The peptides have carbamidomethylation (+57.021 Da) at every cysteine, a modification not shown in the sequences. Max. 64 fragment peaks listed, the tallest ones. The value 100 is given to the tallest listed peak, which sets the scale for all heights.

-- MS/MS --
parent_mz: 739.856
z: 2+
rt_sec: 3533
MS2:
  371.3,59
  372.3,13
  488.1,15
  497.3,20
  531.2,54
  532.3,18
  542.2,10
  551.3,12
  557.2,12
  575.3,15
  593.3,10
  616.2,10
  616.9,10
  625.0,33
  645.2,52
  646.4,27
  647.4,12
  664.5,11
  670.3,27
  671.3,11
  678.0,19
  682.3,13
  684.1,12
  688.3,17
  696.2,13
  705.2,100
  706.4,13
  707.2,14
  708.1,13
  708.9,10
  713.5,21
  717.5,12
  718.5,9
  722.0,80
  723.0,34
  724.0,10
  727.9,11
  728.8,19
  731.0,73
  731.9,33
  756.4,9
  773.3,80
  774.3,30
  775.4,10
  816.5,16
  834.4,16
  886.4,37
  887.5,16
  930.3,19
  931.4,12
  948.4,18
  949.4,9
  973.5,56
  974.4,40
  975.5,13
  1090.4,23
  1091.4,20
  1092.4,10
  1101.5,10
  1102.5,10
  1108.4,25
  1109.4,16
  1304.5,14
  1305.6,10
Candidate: ETFQSLQNCPVR [firm]
Modified residues: only the fixed ones
Theoretical neutral mass: 1477.6984 Da
Cleavages seen: 9 of 11
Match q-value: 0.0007
Stretches of unproven order: E1-T2, P10-V11
Assigned peaks:
- 371.3: y3
- 531.2: y4
- 645.2: y5
- 773.3: y6
- 886.4: y7
- 973.5: y8
- 1101.5: y9
- 551.3: y9++
- 625.0: y10++
- 593.3: b5
- 834.4: b7
- 948.4: b8
- 1108.4: b9
- 1304.5: b11
- 488.1: b4-H2O
- 688.3: b6-H2O
- 930.3: b8-H2O
- 1090.4: b9-H2O
- 731.0: precursor-H2O++
- 372.3: y3 isotope
- 532.3: y4 isotope
- 646.4: y5 isotope
- 774.3: y6 isotope
- 887.5: y7 isotope
- 949.4: b8 isotope
- 974.4: y8 isotope
- 1109.4: b9 isotope
- 1305.6: b11 isotope

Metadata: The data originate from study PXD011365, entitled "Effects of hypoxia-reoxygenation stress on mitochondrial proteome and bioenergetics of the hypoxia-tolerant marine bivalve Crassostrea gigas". Organism(s): Magallana gigas. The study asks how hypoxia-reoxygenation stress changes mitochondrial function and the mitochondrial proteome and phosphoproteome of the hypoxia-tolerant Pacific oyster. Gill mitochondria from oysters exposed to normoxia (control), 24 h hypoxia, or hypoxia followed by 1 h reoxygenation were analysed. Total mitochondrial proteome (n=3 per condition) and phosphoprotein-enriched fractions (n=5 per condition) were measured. Conditions of this sample: material: gill mitochondria; extract: phosphoprotein-enriched mitochondrial proteins. Digestion: trypsin. Method used for fragmentation: CID. Low-resolution MS/MS; allow 0.5 m/z on fragment masses.